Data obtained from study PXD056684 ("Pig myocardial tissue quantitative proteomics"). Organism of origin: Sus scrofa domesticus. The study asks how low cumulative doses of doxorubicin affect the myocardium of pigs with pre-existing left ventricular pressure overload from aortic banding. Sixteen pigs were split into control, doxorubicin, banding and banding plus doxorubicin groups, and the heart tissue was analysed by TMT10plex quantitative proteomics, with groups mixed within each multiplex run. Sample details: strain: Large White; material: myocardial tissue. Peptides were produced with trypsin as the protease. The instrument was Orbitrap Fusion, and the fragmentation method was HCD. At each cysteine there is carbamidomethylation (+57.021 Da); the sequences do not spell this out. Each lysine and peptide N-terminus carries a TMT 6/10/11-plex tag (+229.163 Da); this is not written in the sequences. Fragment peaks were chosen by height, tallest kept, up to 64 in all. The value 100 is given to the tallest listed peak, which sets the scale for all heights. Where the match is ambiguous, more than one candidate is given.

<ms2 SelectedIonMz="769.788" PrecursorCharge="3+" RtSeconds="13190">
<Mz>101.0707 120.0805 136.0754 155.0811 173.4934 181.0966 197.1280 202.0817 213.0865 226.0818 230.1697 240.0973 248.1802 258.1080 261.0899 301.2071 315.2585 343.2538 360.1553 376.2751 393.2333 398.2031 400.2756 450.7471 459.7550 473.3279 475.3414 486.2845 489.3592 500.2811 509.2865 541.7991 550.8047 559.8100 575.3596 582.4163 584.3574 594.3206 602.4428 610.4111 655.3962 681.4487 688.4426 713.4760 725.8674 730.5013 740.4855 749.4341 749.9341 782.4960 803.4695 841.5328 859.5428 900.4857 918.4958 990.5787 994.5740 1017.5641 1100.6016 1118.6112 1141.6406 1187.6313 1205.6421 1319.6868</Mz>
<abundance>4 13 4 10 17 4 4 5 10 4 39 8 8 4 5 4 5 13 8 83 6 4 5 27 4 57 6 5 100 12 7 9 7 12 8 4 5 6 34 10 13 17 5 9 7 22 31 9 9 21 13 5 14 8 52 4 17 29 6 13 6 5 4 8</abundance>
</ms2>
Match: IGPIATPDFIQNAPGLPK (prob. 0.99)
Mods: only the fixed ones
Monoisotopic mass: 2306.3404 Da
Explained intensity: 37%
Bonds covered: 10 of 17
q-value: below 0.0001
Labelled peaks: immonium Q 101.07, immonium F 120.08, intact tag 230.17, a(1) 315.26, b(1) 343.25, int. PDF 360.16, y(1) 376.28, b(2) 400.28, y(2) 473.33, a(4) 582.42, b(4) 610.41, b(5) 681.45, y(5) 740.49, b(6) 782.50, b(8) 994.57, b(9) 1141.64